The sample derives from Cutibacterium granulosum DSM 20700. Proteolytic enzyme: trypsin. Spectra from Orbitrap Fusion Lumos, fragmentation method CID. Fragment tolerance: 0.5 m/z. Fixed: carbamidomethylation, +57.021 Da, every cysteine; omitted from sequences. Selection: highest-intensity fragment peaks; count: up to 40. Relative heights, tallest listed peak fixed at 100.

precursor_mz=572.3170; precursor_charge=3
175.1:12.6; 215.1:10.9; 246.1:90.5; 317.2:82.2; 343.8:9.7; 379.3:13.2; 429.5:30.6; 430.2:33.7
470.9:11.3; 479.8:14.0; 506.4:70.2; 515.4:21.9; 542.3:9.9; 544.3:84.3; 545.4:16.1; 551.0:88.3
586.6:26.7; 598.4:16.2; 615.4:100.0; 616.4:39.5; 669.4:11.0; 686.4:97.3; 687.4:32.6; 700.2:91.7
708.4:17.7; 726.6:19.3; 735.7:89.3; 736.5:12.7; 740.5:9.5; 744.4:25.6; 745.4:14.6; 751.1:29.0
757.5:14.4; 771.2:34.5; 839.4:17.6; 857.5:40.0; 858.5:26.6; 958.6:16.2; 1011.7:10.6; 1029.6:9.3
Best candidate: ITITDEAITAAANLAAR 99%
Modifications: none | Chemical formula: C73H127N21O26 | Monoisotopic mass: 1713.9261 Da | Share of listed intensity explained: 92% | Bonds covered: 10 of 16 | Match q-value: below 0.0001 | Neutral mass: 1713.929 Da
Assignments: 175.1 is y1; 246.1 is y2; 317.2 is y3; 343.8 is y7²⁺; 379.3 is y8²⁺; 429.5 is b8²⁺ or b4; 430.2 is y4; 470.9 is b9-H2O²⁺; 479.8 is b9²⁺; 506.4 is b10-H2O²⁺; 515.4 is b10²⁺; 544.3 is y5 or b5; 551.0 is b11²⁺; 586.6 is y12²⁺ or b12²⁺; 598.4 is y6-NH3; 615.4 is y6; 616.4 is y6 isotope; 669.4 is y7-NH3; 686.4 is y7; 687.4 is y7 isotope; 700.2 is b14²⁺; 726.6 is b15-H2O²⁺; 735.7 is b15²⁺; 744.4 is b7; 745.4 is b7 isotope; 751.1 is y15²⁺; 757.5 is y8; 771.2 is b16²⁺; 839.4 is b8-H2O; 857.5 is b8; 958.6 is b9; 1029.6 is b10